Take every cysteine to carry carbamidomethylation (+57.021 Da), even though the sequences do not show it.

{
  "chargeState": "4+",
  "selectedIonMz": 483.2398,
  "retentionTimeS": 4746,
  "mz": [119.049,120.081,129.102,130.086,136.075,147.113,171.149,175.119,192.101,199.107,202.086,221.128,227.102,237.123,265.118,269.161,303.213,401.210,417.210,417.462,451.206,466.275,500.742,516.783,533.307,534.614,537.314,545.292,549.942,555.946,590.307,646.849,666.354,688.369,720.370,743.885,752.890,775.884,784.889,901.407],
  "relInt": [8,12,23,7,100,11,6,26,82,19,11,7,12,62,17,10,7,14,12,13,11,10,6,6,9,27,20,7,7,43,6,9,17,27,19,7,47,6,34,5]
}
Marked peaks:
175.119  y1 +R
303.213  y2 +K
466.275  y3 +Y
537.314  y4 +A
269.161  y4++
666.354  y5 +E
590.307  y9++
646.849  y10++ +L
720.370  y11++ +M[Oxidation]
784.889  y12++ +E
555.946  y13+++ +P
417.210  y13++++
265.118  b2 +YT
688.369  y11-CH4SO++
752.890  y12-CH4SO++
775.884  y12-H2O++
237.123  a2
199.107  TP internal
227.102  PE internal
136.075  imm. Y
417.462  y13++++ isotope
Best match: YTPEM[Oxidation]LREEVEAYKR
Assignment confidence: confident, 99%
PTMs: oxidation on M5
Molecular formula: C84H132N22O28S
Matched intensity: 66%
Backbone bonds with an ion: 10 of 14

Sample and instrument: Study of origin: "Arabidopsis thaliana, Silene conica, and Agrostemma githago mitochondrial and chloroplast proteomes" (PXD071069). The study asks how loss of mitochondrial tRNA and ribosomal protein genes has reshaped the mitochondrial translation machinery, by comparing proteomes of purified mitochondria, purified chloroplasts and total leaf tissue across flowering plants with different mitochondrial gene content. Two biological replicates were taken per species and sample type. This subset holds the Arabidopsis thaliana purified chloroplast replicates. Conditions of this sample: organism: Arabidopsis thaliana; strain: Col-0; material: purified chloroplasts from rosette leaves; time: about 9 weeks after sowing; medium: potting mix, short day (10 h light); extract: PreOmics iST lysis, S-trap tryptic digest. Enzyme used for proteolysis: trypsin. Instrument: Q Exactive HF; fragmentation: HCD.